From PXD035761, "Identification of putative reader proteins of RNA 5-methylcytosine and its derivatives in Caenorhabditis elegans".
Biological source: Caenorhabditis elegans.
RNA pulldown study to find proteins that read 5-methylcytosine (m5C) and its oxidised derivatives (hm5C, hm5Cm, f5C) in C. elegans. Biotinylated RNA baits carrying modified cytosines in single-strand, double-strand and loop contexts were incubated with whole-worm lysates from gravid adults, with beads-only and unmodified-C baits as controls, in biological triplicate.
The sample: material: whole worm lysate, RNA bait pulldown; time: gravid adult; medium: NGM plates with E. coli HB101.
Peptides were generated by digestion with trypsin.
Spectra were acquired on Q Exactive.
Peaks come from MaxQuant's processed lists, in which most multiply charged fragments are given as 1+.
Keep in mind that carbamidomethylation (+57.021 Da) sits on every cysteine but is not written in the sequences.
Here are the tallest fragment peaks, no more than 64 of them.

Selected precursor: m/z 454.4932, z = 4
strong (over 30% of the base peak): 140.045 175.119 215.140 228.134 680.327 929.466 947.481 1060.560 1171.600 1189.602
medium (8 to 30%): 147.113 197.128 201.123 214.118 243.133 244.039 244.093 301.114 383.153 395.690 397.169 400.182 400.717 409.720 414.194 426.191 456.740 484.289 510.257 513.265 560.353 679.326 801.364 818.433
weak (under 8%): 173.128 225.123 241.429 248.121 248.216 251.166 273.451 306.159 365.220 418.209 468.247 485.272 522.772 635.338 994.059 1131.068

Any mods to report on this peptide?
Negative.

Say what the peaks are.
147.113: y1+, 560.353: y4+, 818.433: y6+, 409.720: y6++, 947.481: y7+, 1060.560: y8+, 1189.602: y9+, 214.118: b2+, 400.182: b4+, 513.265: b5+, 400.717: y6-H2O++, 929.466: y7-H2O+, 1171.600: y9-H2O+, 383.153: b4-NH3+, 485.272: a5+, 215.140: internal-LE-CO, 225.123: internal-LE-H2O, 243.133: internal-LE, 244.093: internal-NE, 301.114: internal-NEG, 414.194: internal-NEGL

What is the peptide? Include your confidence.
VNEGLLELEEEERKK
Probability: 0.99
Other candidates: -

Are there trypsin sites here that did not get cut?
Yes; the enzyme missed 2, after R13 and K14.